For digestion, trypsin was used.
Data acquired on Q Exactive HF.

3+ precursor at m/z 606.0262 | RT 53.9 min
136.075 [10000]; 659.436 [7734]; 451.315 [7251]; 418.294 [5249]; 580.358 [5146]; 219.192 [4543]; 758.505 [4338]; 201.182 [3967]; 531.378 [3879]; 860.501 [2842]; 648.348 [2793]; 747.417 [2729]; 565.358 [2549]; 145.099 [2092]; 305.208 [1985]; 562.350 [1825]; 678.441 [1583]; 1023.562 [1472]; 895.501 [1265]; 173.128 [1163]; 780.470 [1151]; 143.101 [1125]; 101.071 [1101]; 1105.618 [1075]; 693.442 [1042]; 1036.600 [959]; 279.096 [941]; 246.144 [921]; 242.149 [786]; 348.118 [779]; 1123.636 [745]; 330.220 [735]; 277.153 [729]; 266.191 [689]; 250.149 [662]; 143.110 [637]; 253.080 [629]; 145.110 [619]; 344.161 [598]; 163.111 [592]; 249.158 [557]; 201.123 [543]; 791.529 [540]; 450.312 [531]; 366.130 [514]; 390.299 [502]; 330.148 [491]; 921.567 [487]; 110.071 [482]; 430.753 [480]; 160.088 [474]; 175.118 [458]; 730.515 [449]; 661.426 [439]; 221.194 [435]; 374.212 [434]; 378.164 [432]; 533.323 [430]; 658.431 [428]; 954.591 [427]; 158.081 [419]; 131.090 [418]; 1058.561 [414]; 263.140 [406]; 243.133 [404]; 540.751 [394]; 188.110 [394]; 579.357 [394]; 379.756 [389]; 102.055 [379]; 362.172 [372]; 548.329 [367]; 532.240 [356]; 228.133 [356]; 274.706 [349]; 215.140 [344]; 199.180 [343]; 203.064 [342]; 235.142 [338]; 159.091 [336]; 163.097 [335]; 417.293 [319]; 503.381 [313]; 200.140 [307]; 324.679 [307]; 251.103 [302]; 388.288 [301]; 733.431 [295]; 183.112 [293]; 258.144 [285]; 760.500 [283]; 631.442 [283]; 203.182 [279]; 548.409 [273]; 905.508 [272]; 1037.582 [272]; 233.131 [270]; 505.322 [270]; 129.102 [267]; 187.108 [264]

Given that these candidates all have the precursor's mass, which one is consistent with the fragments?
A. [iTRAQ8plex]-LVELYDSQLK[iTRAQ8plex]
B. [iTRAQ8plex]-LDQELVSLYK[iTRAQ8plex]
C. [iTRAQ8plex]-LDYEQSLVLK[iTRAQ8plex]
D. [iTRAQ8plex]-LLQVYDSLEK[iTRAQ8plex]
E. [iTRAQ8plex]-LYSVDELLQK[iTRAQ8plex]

D, i.e. [iTRAQ8plex]-LLQVYDSLEK[iTRAQ8plex]. Matches among the b and y ions: 3 for A, 3 for B, 3 for C, 12 for D and 2 for E.

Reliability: 99%
Interpreted peaks: Q immonium (101.071), E immonium (102.055), Y immonium (136.075), internal SL-28 (173.128), internal SL-18 (183.112), internal QV-28 (200.140), internal SL (201.123), internal DS (203.064), internal QV (228.133), internal VY-28 (235.142), internal LQ (242.149), internal LE (243.133), internal YD-28 (251.103), internal VY (263.140), internal YD (279.096), internal YDS-18 (348.118), internal YDS (366.130), internal VYD (378.164), a1 (390.299), b1 (418.294), y1 (451.315), a2 (503.381), b2 (531.378), y2-18 (562.350), y2 (580.358), a3 (631.442), b3 (659.436), y3 (693.442), a4 (730.515), b4 (758.505), y4 (780.470), y5 (895.501), b5 (921.567), b6 (1036.600), y6 (1058.561), b7-18 (1105.618)